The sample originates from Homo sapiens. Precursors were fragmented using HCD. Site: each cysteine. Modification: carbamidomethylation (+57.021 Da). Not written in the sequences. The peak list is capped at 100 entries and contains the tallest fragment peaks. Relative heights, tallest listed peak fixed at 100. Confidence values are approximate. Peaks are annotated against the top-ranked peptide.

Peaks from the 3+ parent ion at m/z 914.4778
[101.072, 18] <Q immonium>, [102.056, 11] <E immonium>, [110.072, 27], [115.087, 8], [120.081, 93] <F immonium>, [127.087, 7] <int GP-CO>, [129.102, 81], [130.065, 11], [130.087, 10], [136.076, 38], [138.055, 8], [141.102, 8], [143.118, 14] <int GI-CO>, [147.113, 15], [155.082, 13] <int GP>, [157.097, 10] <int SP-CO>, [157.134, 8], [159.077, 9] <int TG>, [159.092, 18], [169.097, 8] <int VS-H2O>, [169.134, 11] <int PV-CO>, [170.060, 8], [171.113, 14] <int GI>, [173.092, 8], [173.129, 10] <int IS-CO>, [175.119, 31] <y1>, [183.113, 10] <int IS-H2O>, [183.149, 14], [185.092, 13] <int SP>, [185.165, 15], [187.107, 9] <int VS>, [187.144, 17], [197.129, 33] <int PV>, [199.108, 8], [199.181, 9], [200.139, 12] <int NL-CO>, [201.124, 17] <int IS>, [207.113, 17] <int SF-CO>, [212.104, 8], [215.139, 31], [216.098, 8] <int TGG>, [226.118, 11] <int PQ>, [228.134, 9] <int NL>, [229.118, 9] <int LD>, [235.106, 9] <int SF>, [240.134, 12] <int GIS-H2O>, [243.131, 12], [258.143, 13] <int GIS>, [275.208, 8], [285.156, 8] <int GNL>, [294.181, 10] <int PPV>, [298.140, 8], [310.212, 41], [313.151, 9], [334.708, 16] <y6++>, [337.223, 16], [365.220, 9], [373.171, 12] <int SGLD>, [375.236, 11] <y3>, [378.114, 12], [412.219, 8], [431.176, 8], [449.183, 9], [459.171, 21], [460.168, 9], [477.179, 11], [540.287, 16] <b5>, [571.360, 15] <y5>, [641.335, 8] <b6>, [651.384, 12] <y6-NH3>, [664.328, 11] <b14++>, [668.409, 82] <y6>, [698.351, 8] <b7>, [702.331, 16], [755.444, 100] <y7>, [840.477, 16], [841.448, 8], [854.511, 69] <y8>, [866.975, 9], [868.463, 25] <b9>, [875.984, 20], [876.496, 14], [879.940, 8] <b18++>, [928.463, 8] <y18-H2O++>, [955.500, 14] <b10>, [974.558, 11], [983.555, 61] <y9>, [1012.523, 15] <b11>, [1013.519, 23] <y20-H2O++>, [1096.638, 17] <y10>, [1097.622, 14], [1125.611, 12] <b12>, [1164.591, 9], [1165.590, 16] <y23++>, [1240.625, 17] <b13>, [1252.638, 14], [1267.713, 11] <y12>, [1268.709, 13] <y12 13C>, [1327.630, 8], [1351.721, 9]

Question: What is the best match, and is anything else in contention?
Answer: TRGPQTGGISGLDSFGNLEVSPPVTVR
Confidence: almost certain

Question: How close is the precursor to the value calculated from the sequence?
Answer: The computed m/z is 914.4787; the error is therefore -1.0 ppm.

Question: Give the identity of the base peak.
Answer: The peak at m/z 755.444 is the ion y7, which here means the last 7 residues (SPPVTVR), charge 1+.